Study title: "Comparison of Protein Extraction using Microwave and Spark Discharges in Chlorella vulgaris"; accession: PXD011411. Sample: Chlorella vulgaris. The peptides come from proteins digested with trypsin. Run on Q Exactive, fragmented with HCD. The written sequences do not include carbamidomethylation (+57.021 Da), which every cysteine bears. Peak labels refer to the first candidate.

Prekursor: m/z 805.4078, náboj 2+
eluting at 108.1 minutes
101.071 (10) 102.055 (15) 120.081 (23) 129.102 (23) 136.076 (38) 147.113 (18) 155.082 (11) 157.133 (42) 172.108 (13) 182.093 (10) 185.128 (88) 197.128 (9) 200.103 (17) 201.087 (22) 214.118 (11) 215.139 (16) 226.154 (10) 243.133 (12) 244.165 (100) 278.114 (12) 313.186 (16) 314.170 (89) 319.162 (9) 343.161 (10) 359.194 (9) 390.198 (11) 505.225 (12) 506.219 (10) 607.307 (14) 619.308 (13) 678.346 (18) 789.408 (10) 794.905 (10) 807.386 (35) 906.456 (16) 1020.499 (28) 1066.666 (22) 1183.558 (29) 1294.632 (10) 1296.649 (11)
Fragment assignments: 102.055: Imm-E, 120.081: Imm-F, 129.102: y1-18, 136.076: Imm-Y, 147.113: y1, 157.133: a2, 185.128: b2, 201.087: internal AE, 214.118: internal NV, 215.139: internal EL-28, 226.154: y2-18, 243.133: internal EL, 244.165: y2, 278.114: internal YN, 314.170: b3, 343.161: internal NVE, 359.194: y3, 607.307: y5, 678.346: y6, 807.386: y7, 906.456: y8, 1020.499: y9, 1183.558: y10, 1296.649: y11
Best candidate: LAELYNVEATFDPK, 99%
Mods: none
Precursor error: -1.5 ppm
Backbone bonds with an ion: 11 of 13
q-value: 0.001
Protein: Glutamine synthetase (D9Q98_006141, A0A9D4Z125)
Location: 252-265
Species: Chlorella vulgaris
Order not fixed by the main ion series: L1-A2, T10-F11